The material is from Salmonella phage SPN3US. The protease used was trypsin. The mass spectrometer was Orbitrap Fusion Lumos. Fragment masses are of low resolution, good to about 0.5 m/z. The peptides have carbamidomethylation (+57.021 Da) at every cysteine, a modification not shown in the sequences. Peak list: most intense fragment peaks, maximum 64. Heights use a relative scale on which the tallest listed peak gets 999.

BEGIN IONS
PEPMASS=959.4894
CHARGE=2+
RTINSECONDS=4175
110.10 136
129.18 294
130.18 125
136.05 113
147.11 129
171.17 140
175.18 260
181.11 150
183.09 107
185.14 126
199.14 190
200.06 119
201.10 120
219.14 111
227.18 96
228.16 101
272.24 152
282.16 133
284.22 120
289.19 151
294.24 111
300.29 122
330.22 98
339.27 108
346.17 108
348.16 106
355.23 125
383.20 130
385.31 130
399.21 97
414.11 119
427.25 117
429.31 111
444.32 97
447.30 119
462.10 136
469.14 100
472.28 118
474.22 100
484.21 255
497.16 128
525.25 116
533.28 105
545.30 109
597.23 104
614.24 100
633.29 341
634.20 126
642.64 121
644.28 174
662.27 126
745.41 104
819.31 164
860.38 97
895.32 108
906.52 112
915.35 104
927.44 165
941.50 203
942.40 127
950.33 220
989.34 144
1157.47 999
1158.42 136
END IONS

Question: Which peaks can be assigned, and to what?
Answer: {"y1": 175.18, "b2-H2O": 183.09, "b2": 201.10, "b3-H2O": 282.16, "b4": 447.30, "y5": 633.29, "b7-H2O": 644.28, "b7": 662.27, "y7": 819.31, "y8-NH3": 915.35, "p-H2O++": 950.33, "y9": 989.34, "y11": 1157.47, "y11 iso1": 1158.42}

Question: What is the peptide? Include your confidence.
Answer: VTVM[Oxidation]ASGVPAGLGEPVFDR, probability 99%